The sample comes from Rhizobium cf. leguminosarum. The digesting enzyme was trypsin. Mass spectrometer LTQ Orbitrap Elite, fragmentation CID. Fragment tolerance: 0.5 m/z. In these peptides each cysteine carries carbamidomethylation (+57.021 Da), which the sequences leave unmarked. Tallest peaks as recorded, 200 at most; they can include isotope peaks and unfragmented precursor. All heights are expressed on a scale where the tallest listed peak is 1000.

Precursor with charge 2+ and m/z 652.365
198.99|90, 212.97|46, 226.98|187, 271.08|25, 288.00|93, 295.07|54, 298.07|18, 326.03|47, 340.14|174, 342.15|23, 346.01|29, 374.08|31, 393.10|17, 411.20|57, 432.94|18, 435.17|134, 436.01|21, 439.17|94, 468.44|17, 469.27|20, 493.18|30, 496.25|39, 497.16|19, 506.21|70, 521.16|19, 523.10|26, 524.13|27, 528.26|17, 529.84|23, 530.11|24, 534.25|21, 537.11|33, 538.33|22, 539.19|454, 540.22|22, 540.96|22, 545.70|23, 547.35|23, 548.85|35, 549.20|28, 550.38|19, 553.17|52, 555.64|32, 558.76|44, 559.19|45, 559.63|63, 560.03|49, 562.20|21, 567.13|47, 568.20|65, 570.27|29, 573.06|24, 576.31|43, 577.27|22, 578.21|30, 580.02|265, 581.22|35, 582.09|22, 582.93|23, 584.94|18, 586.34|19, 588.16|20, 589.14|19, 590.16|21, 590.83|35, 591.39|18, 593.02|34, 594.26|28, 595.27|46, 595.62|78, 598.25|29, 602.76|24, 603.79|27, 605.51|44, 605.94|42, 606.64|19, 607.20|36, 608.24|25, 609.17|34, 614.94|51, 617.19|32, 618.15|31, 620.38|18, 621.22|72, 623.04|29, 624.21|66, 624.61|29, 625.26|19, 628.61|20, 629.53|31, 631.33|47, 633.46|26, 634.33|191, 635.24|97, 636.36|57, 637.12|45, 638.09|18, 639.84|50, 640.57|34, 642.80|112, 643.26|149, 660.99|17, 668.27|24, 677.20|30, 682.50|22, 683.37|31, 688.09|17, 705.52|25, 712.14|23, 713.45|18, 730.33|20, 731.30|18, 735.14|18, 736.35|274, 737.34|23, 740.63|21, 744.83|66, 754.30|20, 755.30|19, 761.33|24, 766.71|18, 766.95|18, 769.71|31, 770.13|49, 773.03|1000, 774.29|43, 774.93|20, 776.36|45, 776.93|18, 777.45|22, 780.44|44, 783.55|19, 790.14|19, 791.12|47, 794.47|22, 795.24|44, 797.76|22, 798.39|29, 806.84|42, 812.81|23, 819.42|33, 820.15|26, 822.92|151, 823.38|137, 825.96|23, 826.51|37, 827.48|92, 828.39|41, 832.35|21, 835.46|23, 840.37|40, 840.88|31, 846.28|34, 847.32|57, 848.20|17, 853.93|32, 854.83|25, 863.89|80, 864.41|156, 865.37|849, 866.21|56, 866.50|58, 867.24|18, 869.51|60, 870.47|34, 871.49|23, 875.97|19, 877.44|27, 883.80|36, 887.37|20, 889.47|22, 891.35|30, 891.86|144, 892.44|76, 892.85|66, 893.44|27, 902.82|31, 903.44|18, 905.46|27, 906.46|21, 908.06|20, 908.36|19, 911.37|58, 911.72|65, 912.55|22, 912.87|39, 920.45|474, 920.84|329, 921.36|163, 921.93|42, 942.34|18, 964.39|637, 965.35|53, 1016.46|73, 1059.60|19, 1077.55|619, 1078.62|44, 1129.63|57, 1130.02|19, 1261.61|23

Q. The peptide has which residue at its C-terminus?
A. R, that is, arginine.

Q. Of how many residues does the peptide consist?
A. Number of residues: 11.

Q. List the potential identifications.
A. LLLVEDDAFIR 0.99

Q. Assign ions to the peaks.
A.
mz,ion
198.99,a2
226.98,b2
288.00,y2
340.14,b3
435.17,y3
436.01,y3 M+1
439.17,b4
506.21,y4
539.19,y9++
568.20,b5
621.22,y5
643.26,parent-H2O++
683.37,b6
736.35,y6
737.34,y6 M+1
798.39,b7
865.37,y7
866.21,y7 M+1
964.39,y8
965.35,y8 M+1
1016.46,b9
1077.55,y9
1078.62,y9 M+1

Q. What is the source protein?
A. histidine kinase (HFO42_33845, A0AAJ1AFE2, Rhizobium leguminosarum), residues 789 to 799; the same sequence is also encoded elsewhere (other genes: 18).

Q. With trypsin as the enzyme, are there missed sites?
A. It has none.